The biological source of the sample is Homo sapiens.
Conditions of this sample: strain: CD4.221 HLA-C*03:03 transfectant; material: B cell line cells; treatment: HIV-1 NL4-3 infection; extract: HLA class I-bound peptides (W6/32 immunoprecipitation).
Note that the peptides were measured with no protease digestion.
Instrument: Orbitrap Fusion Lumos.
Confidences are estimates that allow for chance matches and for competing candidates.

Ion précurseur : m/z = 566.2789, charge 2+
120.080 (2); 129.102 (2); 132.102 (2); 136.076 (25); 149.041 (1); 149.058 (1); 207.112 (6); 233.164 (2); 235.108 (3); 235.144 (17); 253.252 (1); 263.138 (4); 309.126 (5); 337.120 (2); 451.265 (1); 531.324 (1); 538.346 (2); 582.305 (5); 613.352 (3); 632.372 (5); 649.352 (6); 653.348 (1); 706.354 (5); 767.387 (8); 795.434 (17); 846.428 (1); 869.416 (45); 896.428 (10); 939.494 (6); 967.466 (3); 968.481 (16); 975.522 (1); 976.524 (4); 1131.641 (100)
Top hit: YVYERMTGL
How sure: very strong
PTMs: none
Elemental formula: C51H78N12O15S
Calculated monoisotopic mass: 1130.5430 Da
Share of listed intensity explained: 36%
Bonds covered: 4 of 8
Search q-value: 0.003
Protein's organism: Homo sapiens
Neutral mass: 1130.543 Da
Order taken from the database: E4-G8
Labelled peaks: 869.416 [y7] | 136.076 [immonium Y] | 235.144 [a2] | 968.481 [y8] | 706.354 [y6] | 263.138 [b2] | 132.102 [y1]